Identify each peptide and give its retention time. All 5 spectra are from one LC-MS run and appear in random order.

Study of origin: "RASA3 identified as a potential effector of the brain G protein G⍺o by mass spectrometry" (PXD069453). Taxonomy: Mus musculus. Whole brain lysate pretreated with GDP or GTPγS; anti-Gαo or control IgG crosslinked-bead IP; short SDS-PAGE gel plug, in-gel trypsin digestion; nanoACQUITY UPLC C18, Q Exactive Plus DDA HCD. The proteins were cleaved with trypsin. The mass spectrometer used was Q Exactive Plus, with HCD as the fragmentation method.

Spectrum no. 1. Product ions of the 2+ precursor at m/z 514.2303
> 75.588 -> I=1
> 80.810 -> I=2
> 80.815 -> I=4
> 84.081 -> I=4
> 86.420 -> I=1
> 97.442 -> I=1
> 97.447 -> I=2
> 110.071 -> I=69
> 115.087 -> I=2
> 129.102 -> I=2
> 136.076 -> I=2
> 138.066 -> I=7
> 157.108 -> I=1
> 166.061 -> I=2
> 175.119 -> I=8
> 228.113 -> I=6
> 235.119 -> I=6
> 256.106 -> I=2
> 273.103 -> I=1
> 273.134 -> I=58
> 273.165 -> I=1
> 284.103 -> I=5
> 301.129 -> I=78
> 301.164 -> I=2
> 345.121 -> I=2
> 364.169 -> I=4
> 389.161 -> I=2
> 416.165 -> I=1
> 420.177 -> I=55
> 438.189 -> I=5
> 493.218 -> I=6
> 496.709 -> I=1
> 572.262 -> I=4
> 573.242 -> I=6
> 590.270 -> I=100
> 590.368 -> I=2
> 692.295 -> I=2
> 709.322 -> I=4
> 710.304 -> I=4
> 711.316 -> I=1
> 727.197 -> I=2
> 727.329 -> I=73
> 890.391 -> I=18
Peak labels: 175.119 -> y1 +R; 493.218 -> y4 +SC(+57.02)A; 590.270 -> y5 +P; 727.329 -> y6 +H; 364.169 -> y6^2; 890.391 -> y7 +Y; 301.129 -> b2 +HY; 438.189 -> b3 +H; 157.108 -> y1-18; 389.161 -> y3-17; 572.262 -> y5-18; 573.242 -> y5-17; 709.322 -> y6-18; 710.304 -> y6-17; 420.177 -> b3-18; 273.134 -> a2; 235.119 -> int HP; 345.121 -> int PSC(+57.02); 110.071 -> imm(H); 136.076 -> imm(Y)
First choice: HYHPSC(+57.02)AR 0.99
Retention time: 18.5 min

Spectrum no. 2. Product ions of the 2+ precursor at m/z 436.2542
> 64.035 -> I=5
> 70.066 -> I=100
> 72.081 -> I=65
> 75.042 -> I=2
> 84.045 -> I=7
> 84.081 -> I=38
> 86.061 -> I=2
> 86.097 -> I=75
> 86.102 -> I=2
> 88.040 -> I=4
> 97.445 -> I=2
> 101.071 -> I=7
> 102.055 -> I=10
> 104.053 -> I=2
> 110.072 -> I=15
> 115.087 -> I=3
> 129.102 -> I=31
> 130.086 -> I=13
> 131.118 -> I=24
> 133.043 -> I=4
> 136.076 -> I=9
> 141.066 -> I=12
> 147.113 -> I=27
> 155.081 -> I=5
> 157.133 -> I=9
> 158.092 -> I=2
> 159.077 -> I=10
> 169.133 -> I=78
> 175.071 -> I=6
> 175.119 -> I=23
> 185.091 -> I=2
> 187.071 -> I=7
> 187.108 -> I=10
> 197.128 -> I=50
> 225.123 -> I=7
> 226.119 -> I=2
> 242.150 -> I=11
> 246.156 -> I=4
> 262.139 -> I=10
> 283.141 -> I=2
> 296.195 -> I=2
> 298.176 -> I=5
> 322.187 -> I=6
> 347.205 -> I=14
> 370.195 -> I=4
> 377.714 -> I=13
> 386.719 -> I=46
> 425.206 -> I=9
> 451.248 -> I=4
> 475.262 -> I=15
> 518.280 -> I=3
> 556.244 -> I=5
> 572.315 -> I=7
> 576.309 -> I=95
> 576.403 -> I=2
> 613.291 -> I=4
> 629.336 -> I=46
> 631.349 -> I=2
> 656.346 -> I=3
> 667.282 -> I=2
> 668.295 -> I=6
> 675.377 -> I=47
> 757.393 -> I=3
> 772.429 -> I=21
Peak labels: 175.119 -> y1 +R; 347.205 -> y3 +AT; 475.262 -> y4 +Q; 576.309 -> y5 +T; 675.377 -> y6 +V; 772.429 -> y7 +P; 386.719 -> y7^2; 197.128 -> b2 +VP; 296.195 -> b3 +V; 158.092 -> y1-17; 377.714 -> y7-18^2; 169.133 -> a2; 298.176 -> int PVT; 70.066 -> imm(P); 72.081 -> imm(V); 84.045 -> imm(Q-17); 101.071 -> imm(Q)
First choice: VPVTQATR 0.99
Retention time: 31.5 min

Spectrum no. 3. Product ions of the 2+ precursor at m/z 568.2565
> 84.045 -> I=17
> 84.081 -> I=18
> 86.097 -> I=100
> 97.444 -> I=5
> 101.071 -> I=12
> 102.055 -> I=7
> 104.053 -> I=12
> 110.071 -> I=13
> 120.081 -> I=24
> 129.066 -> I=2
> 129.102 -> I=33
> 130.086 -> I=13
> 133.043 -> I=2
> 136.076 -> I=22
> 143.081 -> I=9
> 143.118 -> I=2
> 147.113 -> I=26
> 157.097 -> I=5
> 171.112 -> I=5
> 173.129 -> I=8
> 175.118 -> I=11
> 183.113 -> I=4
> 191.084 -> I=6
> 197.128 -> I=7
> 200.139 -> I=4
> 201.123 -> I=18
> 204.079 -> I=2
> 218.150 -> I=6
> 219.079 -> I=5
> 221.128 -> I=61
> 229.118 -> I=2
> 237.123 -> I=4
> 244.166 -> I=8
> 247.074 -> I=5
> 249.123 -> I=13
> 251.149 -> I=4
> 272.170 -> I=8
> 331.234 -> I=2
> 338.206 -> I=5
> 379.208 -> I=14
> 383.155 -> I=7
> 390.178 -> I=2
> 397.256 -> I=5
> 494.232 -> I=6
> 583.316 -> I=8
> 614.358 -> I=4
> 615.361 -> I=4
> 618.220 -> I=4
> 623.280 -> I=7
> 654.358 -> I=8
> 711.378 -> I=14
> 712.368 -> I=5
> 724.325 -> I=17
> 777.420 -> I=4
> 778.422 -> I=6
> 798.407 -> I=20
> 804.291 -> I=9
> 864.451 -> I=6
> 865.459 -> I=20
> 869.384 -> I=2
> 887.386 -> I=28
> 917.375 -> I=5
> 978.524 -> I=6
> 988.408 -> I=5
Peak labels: 175.118 -> y1 +R; 379.208 -> y3 +FG; 494.232 -> y4 +D; 623.280 -> y5 +E; 724.325 -> y6 +T; 887.386 -> y7 +Y; 249.123 -> b2 +TF; 869.384 -> y7-18; 221.128 -> a2; 84.045 -> imm(E-18); 102.055 -> imm(E); 120.081 -> imm(F); 136.076 -> imm(Y)
First choice: TFYTEDFGR 0.99
Retention time: 87.1 min

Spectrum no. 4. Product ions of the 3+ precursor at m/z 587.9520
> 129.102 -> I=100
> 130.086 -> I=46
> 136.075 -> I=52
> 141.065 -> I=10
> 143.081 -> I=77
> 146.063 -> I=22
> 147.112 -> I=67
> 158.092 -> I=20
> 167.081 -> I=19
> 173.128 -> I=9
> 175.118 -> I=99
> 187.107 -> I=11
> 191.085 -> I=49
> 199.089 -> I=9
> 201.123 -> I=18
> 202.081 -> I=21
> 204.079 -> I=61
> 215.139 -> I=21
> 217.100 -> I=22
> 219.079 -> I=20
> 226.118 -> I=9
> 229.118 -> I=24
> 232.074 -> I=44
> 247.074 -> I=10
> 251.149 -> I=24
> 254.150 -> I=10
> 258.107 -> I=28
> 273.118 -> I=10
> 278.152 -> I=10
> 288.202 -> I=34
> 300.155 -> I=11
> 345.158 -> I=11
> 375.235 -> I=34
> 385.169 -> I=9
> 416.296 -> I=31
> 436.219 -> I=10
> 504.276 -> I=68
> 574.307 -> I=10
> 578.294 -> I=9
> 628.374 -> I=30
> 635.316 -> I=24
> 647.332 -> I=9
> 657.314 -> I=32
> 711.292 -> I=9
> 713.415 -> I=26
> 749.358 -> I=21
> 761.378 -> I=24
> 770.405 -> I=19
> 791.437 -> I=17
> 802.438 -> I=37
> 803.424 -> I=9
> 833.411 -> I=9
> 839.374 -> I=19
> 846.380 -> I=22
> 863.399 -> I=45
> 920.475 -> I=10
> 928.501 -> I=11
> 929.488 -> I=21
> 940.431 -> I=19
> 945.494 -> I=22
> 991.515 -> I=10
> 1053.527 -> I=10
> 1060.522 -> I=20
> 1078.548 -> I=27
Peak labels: 175.118 -> y1 +R; 288.202 -> y2 +L; 375.235 -> y3 +S; 504.276 -> y4 +E; 635.316 -> y5 +M; 749.358 -> y6 +N; 863.399 -> y7 +N; 657.314 -> b6; 770.405 -> b7 +L; 158.092 -> y1-17; 846.380 -> y7-17
First choice: LKDGENLENNMESLR 0.98
Retention time: 81.9 min

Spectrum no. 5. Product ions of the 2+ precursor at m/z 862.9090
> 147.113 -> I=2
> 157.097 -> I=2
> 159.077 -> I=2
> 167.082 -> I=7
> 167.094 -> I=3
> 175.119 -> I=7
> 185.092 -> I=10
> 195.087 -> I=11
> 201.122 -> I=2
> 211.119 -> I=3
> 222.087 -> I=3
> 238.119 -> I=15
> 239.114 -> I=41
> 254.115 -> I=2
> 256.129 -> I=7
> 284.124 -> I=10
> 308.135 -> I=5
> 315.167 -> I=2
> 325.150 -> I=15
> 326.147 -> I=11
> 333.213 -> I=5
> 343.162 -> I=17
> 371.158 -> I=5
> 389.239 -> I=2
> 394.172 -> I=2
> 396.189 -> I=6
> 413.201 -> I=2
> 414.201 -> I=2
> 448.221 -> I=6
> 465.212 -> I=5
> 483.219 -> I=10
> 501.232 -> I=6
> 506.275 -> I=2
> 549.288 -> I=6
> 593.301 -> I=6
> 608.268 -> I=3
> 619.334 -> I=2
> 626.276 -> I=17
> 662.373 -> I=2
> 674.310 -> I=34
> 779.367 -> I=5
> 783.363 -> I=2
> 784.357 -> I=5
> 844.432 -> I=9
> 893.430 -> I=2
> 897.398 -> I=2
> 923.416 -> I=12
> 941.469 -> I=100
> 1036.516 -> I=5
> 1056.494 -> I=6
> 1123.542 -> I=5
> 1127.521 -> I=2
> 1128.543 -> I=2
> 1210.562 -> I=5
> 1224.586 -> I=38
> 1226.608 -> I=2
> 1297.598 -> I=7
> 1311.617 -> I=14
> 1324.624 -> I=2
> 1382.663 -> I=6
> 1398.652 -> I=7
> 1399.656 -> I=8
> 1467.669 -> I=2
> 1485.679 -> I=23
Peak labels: 175.119 -> y1 +R; 448.221 -> y4 +GSE; 674.310 -> y6 +PE; 844.432 -> y8 +GL; 941.469 -> y9 +P; 1056.494 -> y10 +D; 1127.521 -> y11 +A; 1224.586 -> y12 +P; 1311.617 -> y13 +S; 1382.663 -> y14 +A; 159.077 -> b2 +AS; 256.129 -> b3 +P; 343.162 -> b4 +S; 414.201 -> b5 +A; 501.232 -> b6 +S; 784.357 -> b9 +PAD; 238.119 -> b3-18; 325.150 -> b4-18; 396.189 -> b5-18; 483.219 -> b6-18; 315.167 -> a4; 157.097 -> int SP-28; 167.082 -> int SP-18; 185.092 -> int SP; 284.124 -> int PAD; 371.158 -> int SPAD
First choice: ASPSASPADPGLPEGSER 0.99
Retention time: 62.2 min